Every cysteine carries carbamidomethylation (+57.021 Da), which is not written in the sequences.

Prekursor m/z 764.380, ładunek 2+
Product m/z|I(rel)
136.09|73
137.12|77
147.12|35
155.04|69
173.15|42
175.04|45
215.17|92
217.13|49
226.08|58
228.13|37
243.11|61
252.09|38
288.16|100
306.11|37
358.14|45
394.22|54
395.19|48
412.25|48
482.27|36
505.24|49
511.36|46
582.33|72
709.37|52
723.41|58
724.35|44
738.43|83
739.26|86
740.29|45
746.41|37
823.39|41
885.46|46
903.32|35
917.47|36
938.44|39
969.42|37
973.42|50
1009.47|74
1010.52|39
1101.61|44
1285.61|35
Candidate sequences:
1. IEDGNNFGVAVQEK(+8) | very high
Intensity explained: 32%; Organism: Homo sapiens
Labelled peaks: y1-H2O at 137.12 | y1 at 155.04 | a2 at 215.17 | b2 at 243.11 | b3 at 358.14 | y3 at 412.25 | y4 at 511.36 | y5 at 582.33 | y7 at 738.43 | y8 at 885.46 | y12 at 1285.61

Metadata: The sample was sourced from Homo sapiens. The peptides were measured on Orbitrap Fusion. Fragment m/z values are accurate only to about 0.5.